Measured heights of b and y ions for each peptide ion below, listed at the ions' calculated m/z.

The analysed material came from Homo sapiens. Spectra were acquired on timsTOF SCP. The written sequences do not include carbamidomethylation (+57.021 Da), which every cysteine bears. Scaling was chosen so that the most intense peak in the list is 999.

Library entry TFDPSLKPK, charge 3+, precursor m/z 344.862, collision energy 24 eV
244.166 749 y2
286.692 90 y5++
335.218 869 y6++
372.261 579 y3
485.345 450 y4
572.377 919 y5
669.429 999 y6

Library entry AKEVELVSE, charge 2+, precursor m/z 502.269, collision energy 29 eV
235.092 485 y2
329.182 493 b3
334.161 600 y3
428.250 481 b4
447.245 189 y4
557.293 506 b5
576.288 185 y5
670.377 999 b6
769.445 982 b7
856.477 164 b8

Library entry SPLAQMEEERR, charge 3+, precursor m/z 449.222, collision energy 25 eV
295.156 210 y4++
298.176 174 b3
331.220 341 y2
359.678 350 y5++
425.198 459 y6++
489.227 448 y7++
524.746 999 y8++
581.288 733 y9++
589.305 235 y4
629.814 364 y10++
718.348 258 y5
849.388 266 y6

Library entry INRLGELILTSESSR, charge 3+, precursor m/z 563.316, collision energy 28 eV
390.198 929 y7++
554.341 685 b5
565.258 999 y5
666.305 837 y6
779.389 883 y7
796.468 151 b7
909.552 895 b8

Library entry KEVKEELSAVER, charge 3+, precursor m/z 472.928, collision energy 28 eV
304.162 277 y2
357.213 290 b3
372.200 204 b6++
402.217 218 y7++
403.230 508 y3
428.742 287 b7++
472.258 491 b8++
474.267 473 y4
530.785 322 y9++
561.299 999 y5
580.320 242 y10++
614.351 156 b5
644.841 269 y11++
674.383 548 y6
743.393 239 b6
803.426 236 y7
856.477 277 b7
932.468 132 y8
943.509 86 b8

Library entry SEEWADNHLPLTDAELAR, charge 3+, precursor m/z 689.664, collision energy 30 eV
217.082 393 b2
346.124 999 b3
359.240 317 y3
388.201 389 y7++
485.188 570 b8++
488.283 357 y4
493.269 421 y9++
532.204 405 b4
541.731 333 b9++
549.811 851 y10++
559.320 241 y5
590.257 842 b10++
603.241 606 b5
618.341 505 y11++
646.799 887 b11++
674.347 297 y6
675.362 337 y12++
718.268 333 b6
732.876 349 y13++
754.836 554 b13++
768.394 674 y14++
775.394 369 y7
832.311 389 b7
861.434 373 y15++
925.955 353 y16++
969.370 225 b8
985.531 185 y9
1082.454 72 b9
1098.615 124 y10
1292.591 405 b11

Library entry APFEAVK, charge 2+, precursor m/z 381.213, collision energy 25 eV
317.218 681 y3
445.208 999 b4
446.261 395 y4
593.329 767 y5
615.314 519 b6
690.382 619 y6

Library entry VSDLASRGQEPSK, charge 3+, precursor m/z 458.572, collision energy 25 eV
302.135 331 b3
331.198 223 y3
393.709 45 b8++
415.219 376 b4
460.240 618 y4
480.249 999 y9++
536.791 579 y10++
594.304 564 y11++
637.820 653 y12++
645.320 232 y6
786.410 252 b8

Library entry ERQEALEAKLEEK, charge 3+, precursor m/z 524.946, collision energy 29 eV
276.155 585 y2
286.151 213 b2
307.648 330 b5++
359.211 509 y6++
364.190 566 b6++
405.198 589 y3
414.210 441 b3
428.712 539 b7++
480.274 532 y8++
515.793 338 y9++
518.282 657 y4
528.278 467 b9++
543.252 585 b4
580.314 296 y10++
584.820 235 b10++
614.289 999 b5
644.343 350 y11++
646.377 292 y5
649.341 273 b11++
713.862 235 b12++
717.414 501 y6
727.373 361 b6
846.457 517 y7
856.416 266 b7
927.453 562 b8
959.541 304 y8

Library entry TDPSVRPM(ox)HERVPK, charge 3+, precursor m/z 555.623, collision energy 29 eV
383.222 892 y6++
628.378 170 y5
632.851 624 y10++
676.367 999 y11++
724.893 731 y12++
765.437 455 y6
782.407 839 y13++

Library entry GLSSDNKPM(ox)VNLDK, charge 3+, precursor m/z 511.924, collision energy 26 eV
258.145 239 b3
480.763 607 y8++
489.267 378 y4
537.784 414 y9++
588.335 283 y5
595.298 364 y10++
638.814 779 y11++
682.330 999 y12++
832.423 373 y7

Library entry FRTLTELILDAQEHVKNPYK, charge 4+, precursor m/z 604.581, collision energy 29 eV
374.703 815 b6++
407.229 399 y3
431.245 484 b7++
487.787 321 b8++
507.772 467 y8++
518.309 382 b4
521.272 304 y4
544.329 523 b9++
607.320 141 y10++
619.356 214 b5
649.367 313 y5
664.833 630 y11++
721.375 999 y12++
748.399 424 b6
748.435 450 y6
777.917 266 y13++
834.459 232 y14++
861.483 291 b7
885.494 266 y7
974.567 352 b8